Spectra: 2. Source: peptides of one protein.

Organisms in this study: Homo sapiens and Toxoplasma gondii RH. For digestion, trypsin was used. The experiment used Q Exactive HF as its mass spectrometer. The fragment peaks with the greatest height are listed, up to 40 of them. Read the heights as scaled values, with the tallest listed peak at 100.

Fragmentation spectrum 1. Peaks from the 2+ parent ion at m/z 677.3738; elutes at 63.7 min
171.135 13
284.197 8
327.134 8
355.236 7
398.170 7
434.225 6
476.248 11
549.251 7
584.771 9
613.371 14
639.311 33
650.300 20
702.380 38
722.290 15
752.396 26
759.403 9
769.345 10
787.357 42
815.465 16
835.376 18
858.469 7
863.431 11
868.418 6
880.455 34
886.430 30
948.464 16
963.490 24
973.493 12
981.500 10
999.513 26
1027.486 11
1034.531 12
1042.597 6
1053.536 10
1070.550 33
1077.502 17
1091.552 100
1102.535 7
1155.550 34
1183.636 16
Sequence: AVLALVHTDASEK (0.99)
Fragment ions: y4 = 434.225, y5 = 549.251, y6 = 650.300, y7 = 787.357, y8 = 886.430, y9 = 999.513, y10 = 1070.550, y11 = 1183.636, b3 = 284.197, b4 = 355.236, y7-H2O = 769.345, y8-H2O = 868.418, y9-H2O = 981.500
Probably mixed in: VVGAM(+15.99)QLYSVDR, 2+, precursor 677.35. Ions: y4 = 476.248, y5 = 639.311, y6 = 752.396, y7 = 880.455, y8 = 1027.486, y10 = 1155.550

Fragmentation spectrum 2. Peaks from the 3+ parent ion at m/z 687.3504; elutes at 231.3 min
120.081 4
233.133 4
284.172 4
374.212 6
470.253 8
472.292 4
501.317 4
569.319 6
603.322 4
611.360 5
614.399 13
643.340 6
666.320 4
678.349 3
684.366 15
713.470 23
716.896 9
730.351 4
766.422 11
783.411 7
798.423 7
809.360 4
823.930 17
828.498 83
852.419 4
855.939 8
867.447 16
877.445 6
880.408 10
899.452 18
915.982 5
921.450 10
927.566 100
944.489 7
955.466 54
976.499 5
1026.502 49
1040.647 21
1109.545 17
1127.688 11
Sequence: M(+15.99)LLTAGFGNLAGDVDVWHK (0.99)
Fragment ions: y2 = 284.172, y3 = 470.253, y4 = 569.319, y6 = 783.411, y8 = 955.466, y9 = 1026.502, b3 = 374.212, b6 = 603.322, b9 = 921.450, a2 = 233.133, imm(F) = 120.081
Probably mixed in: ASSSLVDVINVLR, 2+, precursor 686.89. Ions: y4 = 501.317, y5 = 614.399, y6 = 713.470, y7 = 828.498, y8 = 927.566, y9 = 1040.647

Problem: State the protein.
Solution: Eukaryotic translation initiation factor 2A (BN1205_075720, A0A125YPC2, Toxoplasma gondii).

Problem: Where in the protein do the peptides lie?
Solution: AVLALVHTDASEK (277-289), MLLTAGFGNLAGDVDVWHK (373-391).

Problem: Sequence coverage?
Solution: 32/594 residues (5%).